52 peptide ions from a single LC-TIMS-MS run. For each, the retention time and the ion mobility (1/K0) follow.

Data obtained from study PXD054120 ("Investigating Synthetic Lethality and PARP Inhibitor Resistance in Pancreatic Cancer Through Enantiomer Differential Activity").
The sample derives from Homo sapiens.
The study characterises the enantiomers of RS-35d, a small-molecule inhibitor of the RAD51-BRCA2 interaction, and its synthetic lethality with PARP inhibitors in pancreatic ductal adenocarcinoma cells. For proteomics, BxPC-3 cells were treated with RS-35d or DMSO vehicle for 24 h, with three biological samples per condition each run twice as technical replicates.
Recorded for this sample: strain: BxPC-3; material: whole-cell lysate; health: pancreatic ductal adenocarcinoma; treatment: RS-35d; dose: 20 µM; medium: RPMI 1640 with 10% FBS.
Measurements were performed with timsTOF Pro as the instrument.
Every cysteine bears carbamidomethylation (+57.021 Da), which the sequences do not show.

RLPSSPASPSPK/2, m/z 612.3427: 15.2 min, 1/K0 0.968
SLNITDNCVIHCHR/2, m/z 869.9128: 23.7 min, 1/K0 1.097
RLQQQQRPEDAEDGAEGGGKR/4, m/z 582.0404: 11.8 min, 1/K0 0.858
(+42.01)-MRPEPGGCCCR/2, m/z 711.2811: 17.5 min, 1/K0 0.946
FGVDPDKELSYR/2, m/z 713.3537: 29.4 min, 1/K0 0.994
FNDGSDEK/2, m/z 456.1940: 9.8 min, 1/K0 0.781
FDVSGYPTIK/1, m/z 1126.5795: 32.8 min, 1/K0 1.209
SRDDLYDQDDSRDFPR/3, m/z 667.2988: 23.9 min, 1/K0 0.895
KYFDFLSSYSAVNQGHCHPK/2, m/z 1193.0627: 32.0 min, 1/K0 1.353
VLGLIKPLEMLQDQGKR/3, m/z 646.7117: 41.0 min, 1/K0 0.941
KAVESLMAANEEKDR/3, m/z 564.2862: 17.4 min, 1/K0 0.869
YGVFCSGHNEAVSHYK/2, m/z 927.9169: 20.2 min, 1/K0 1.124
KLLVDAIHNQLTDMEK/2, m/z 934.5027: 35.8 min, 1/K0 1.164
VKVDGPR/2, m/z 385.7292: 8.7 min, 1/K0 0.741
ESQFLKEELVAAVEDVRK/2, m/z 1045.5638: 40.7 min, 1/K0 1.272
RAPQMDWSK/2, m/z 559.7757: 17.8 min, 1/K0 0.876
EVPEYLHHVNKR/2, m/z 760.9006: 14.9 min, 1/K0 1.029
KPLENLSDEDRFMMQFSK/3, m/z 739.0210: 36.7 min, 1/K0 0.935
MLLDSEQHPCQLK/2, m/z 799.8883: 24.9 min, 1/K0 1.069
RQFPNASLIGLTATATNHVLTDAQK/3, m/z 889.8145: 41.0 min, 1/K0 1.144
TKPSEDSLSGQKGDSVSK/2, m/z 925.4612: 13.0 min, 1/K0 1.127
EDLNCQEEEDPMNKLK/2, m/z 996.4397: 26.6 min, 1/K0 1.142
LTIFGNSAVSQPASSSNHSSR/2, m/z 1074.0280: 28.0 min, 1/K0 1.206
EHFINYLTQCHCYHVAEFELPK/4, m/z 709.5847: 38.9 min, 1/K0 0.967
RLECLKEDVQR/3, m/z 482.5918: 16.6 min, 1/K0 0.783
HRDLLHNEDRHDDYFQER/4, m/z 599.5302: 19.0 min, 1/K0 0.841
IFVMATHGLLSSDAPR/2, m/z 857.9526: 35.9 min, 1/K0 1.175
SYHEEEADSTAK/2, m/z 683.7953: 7.7 min, 1/K0 0.921
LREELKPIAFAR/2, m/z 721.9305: 26.2 min, 1/K0 1.023
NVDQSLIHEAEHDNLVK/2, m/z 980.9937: 30.2 min, 1/K0 1.204
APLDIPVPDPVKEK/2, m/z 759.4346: 35.9 min, 1/K0 1.048
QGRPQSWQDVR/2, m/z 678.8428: 17.1 min, 1/K0 0.950
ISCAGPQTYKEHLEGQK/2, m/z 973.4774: 18.5 min, 1/K0 1.139
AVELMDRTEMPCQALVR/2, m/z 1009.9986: 35.0 min, 1/K0 1.205
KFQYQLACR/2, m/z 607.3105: 20.9 min, 1/K0 0.914
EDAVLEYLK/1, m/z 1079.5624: 37.2 min, 1/K0 1.229
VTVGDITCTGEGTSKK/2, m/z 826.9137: 21.4 min, 1/K0 1.102
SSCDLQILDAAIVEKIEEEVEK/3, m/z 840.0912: 57.4 min, 1/K0 1.091
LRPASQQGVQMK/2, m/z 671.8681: 14.6 min, 1/K0 0.969
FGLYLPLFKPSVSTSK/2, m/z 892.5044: 47.7 min, 1/K0 1.166
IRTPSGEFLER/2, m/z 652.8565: 25.0 min, 1/K0 0.954
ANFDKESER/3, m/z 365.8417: 7.9 min, 1/K0 0.681
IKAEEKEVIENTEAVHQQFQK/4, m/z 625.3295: 25.4 min, 1/K0 0.908
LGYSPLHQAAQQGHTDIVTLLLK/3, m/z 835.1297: 42.6 min, 1/K0 1.005
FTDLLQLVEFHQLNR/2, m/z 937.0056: 50.0 min, 1/K0 1.198
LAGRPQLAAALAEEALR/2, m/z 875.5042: 38.6 min, 1/K0 1.151
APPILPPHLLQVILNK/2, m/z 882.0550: 51.0 min, 1/K0 1.173
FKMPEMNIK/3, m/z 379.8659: 30.5 min, 1/K0 0.756
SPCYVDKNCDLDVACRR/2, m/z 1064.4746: 21.8 min, 1/K0 1.190
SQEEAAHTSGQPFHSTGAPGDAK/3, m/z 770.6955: 15.7 min, 1/K0 0.937
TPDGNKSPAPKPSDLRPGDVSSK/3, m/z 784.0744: 18.4 min, 1/K0 0.906
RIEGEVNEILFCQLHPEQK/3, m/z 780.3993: 36.9 min, 1/K0 1.033